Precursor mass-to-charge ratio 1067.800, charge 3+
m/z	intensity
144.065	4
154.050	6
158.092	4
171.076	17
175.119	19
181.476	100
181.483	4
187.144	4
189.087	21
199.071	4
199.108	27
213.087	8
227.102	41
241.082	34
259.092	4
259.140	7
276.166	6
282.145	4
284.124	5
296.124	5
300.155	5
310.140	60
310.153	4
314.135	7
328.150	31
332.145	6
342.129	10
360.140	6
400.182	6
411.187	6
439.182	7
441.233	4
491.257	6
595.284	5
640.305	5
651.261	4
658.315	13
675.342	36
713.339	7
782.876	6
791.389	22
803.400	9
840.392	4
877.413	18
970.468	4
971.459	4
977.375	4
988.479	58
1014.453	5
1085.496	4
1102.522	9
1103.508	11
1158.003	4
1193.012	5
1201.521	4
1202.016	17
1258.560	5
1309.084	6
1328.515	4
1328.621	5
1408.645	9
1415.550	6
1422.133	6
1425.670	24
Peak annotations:
- y1+, 175.12
- y2+, 276.17
- y4+, 491.26
- y6+, 675.34
- y7+, 803.40
- y9+, 988.48
- y10+, 1102.52
- y12+, 1328.62
- y13+, 1425.67
- y13++, 713.34
- y14++, 791.39
- y16++, 877.41
- y18++, 1014.45
- y21++, 1158.00
- y22++, 1201.52
- b1+, 144.07
- b2+, 259.09
- b3+, 360.14
- y1-NH3+, 158.09
- y2-NH3+, 259.14
- y6-NH3+, 658.32
- y9-H2O+, 970.47
- y9-NH3+, 971.46
- y10-NH3+, 1085.50
- y13-NH3+, 1408.65
- y14-NH3++, 782.88
- y15-NH3++, 840.39
- y22-NH3++, 1193.01
- b2-H2O+, 241.08
- b3-H2O+, 342.13
- b4-H2O+, 439.18
- a3+, 332.15
- int(TP), 199.11
- int(PE), 227.10
- int(DTP-H2O), 296.12
- int(TPE-H2O), 310.14
- int(DTP), 314.14
- int(TPE), 328.15
- int(QPSS), 400.18
- int(PETL), 441.23
Rank 1: [+42.0106]-TDTPETLSGTEC[+57.0215]NGDRPPENGQQPSSQTR
P(correct): 99%
Competing matches: none
PTMs: acetylation on the N-terminus and carbamidomethylation on C12
Backbone bonds with an ion: 17 of 28
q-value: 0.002
Protein: Ermin (Ermn, Q5EBJ4)
Protein's organism: Mus musculus
Order not fixed by the main ion series: P4-L7, G9-E11, C12-N13, G14-D15, P18-E19, G21-Q22, P24-S25, S26-Q27

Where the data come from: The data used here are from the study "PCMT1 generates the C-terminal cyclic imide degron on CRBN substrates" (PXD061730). The study covers Homo sapiens and Mus musculus. The sample: run type: fraction series; material: hippocampus; tmt channels: wild type and Crbn knockout mice (4 each); fraction: 14. Proteolysis was carried out with trypsin. Recorded with HCD fragmentation (instrument: Orbitrap Eclipse).